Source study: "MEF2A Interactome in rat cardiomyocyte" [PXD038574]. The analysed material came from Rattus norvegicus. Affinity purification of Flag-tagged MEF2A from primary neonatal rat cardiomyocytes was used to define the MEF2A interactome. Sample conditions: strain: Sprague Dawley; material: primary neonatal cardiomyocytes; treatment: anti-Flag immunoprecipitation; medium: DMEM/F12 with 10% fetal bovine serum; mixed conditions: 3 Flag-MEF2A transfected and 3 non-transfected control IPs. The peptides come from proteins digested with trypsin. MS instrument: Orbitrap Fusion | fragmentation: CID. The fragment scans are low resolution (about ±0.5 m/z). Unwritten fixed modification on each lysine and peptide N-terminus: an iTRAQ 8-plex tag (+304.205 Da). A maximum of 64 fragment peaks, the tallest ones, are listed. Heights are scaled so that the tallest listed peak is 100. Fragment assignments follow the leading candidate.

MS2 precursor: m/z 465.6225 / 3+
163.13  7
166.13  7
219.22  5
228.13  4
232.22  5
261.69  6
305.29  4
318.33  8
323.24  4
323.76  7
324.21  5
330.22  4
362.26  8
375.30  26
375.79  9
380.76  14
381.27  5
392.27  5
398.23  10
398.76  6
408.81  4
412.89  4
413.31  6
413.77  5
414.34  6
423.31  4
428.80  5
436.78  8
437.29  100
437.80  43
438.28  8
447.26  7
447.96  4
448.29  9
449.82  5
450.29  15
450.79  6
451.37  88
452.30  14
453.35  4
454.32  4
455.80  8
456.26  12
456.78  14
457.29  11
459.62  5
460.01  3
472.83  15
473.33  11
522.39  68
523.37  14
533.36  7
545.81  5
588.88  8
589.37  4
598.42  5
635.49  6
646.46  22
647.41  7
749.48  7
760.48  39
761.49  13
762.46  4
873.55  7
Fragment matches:
451.37 y1
522.39 y2
635.49 y3
749.48 y4
375.30 y4²⁺
533.36 b2
646.46 b3
760.48 b4
380.76 b4²⁺
873.55 b5
437.29 b5²⁺
472.83 b6²⁺
392.27 a1
452.30 y1 M+1
523.37 y2 M+1
647.41 b3 M+1
761.49 b4 M+1
Proposed peptides:
1. DLINLAK, 0.98
Chemical formula: C49[13C]14H111N15[15N]2O17 | Calculated monoisotopic mass: 1393.8754 Da | Bonds covered: 5 of 6